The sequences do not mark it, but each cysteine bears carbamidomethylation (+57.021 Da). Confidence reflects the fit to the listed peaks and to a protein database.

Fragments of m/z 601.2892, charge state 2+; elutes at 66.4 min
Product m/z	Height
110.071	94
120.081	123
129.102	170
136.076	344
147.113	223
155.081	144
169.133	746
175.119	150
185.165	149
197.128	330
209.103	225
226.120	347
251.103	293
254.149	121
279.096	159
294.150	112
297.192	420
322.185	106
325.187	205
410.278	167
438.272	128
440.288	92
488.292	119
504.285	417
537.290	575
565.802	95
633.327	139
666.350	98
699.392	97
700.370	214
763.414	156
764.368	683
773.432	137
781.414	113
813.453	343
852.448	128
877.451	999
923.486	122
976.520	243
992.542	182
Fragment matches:
y1: 147.113
y7: 781.414
y8: 852.448
y9: 923.486
b2: 279.096
y1-H2O: 129.102
a2: 251.103
immonium Y: 136.076
Hits:
1. DYAAALASYEK (prob. 90%)
Mods: none
Elemental formula: C54H80N12O19
Mass error: -2.0 ppm
Share of listed intensity explained: 16%
Precursor neutral mass: 1200.564 Da
Order not fixed by the main ion series: D1-Y2, A5-E10
Probably mixed in: AGPVLMEPIM(ox)K, charge 2, m/z 601.32; its peaks: b3 226.120, y2 294.150, b4 325.187, b5 438.272, y4 504.285, y5 633.327, y6 764.368, y7 877.451, y8 976.520

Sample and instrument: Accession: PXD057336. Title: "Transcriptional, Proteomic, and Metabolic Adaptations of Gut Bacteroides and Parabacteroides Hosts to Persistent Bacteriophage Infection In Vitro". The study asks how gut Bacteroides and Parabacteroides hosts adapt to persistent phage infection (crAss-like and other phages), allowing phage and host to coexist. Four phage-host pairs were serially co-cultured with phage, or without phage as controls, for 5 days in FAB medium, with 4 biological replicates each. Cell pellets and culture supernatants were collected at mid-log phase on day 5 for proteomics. Proteins were digested with trypsin. MS2 spectra: HCD, acquired on Orbitrap Exploris 480.